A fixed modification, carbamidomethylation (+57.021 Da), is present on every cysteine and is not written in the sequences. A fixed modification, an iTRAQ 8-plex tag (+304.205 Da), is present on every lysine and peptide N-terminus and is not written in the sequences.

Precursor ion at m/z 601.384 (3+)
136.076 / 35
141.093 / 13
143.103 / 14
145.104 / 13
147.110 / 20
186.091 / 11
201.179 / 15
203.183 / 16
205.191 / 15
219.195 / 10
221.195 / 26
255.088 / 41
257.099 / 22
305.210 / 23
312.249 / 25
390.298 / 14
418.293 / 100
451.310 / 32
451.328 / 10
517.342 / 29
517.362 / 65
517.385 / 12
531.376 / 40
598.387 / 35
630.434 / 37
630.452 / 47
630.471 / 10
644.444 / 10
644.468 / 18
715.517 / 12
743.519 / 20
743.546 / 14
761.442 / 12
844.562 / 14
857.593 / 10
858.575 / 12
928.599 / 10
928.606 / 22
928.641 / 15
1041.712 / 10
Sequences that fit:
* LVLINALYFK - 99%
Mods: only the fixed ones
Chemical formula: C74[13C]14H144N18[15N]2O19
Theoretical neutral mass: 1801.1327 Da
Protein: Leukocyte elastase inhibitor (Serpinb9, O08797)
Location: 159-168
Species: Mus musculus
Precursor neutral mass: 1801.130 Da
Residues whose order the peaks leave open: none
Fragment matches:
136.08 imm(Y)
305.21 intact tag
390.30 a1
418.29 b1
451.31 y1
517.36 b2
598.39 y2
630.45 b3
743.55 b4
761.44 y3
857.59 b5
928.61 b6
1041.71 b7

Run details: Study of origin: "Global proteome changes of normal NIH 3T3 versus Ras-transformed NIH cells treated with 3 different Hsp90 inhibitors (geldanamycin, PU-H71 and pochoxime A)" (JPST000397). Biological source: Mus musculus. An isogenic pair of normal and Ras-transformed NIH-3T3 mouse fibroblasts was used to test how three chemically different Hsp90 inhibitors (geldanamycin, PU-H71, pochoxime A) change the proteome, and whether transformed cells are more sensitive. Cells were treated at IC25 doses or with DMSO for 24 h, and the eight conditions were multiplexed with iTRAQ 8-plex in three biological experiments, each fractionated before LC-MS/MS. Recorded for this sample: material: cultured fibroblast cells; time: 24 h treatment; medium: DMEM with 10% fetal bovine serum; mixed in run: normal NIH-3T3 and Ras-transformed NIH-3T3 cells treated with vehicle (DMSO), geldanamycin, PU-H71 or pochoxime A. The peptides result from digestion with trypsin. The instrument used was TripleTOF 5600.